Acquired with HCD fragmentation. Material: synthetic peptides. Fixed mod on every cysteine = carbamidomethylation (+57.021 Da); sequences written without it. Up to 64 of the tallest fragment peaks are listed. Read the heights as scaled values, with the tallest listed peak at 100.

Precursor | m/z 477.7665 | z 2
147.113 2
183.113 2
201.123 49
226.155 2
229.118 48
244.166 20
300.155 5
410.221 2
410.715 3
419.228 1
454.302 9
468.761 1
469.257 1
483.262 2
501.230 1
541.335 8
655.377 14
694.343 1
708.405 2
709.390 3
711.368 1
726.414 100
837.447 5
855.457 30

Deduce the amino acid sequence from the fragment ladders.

Since the precursor at m/z 477.7665 has charge 2+, its neutral mass is 953.518 Da.

y series read C-terminus first; origin at water plus a proton (19.018):
y1 147.113: +128.095 = K
y2 244.166: +97.053 = P
y4 454.302: +210.136 = a gap, perhaps L/I + P
y5 541.335: +87.033 = S
y6 655.377: +114.042 = N
y7 726.414: +71.037 = A
y8 855.457: +129.043 = E
Whole peptide (MH+) minus the last y ion: 99.07 = V

b-ion ladder, read starting at the N-terminus, from a single proton (1.007):
b2 229.118: +228.111 = a gap, perhaps D + L/I, or E + V, or M + P
b3 300.155: +71.037 = A
b5 501.230: +201.075 = a gap, perhaps N + S
b7 711.368: +210.138 = a gap, perhaps L/I + P
The last b ion falls 225.15 short of MH+ minus water, which corresponds to a gap, perhaps K + P

So far the sequence reads VEANS(210.138 Da)PK, with masses in place of the unread parts.

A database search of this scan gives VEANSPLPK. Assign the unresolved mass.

PL weighs 210.137, for the gap of 210.138.
The peptide's calculated mass is 953.518 Da.

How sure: 0.99
Peak assignments: 147.11 y1+; 244.17 y2+; 454.30 y4+; 541.34 y5+; 655.38 y6+; 726.41 y7+; 855.46 y8+; 229.12 b2+; 300.16 b3+; 501.23 b5+; 711.37 b7+; 226.16 y2-H2O+; 708.41 y7-H2O+; 709.39 y7-NH3+; 837.45 y8-H2O+; 419.23 y8-H2O++; 694.34 b7-NH3+; 201.12 a2+; 468.76 prec-H2O++; 469.26 prec-NH3++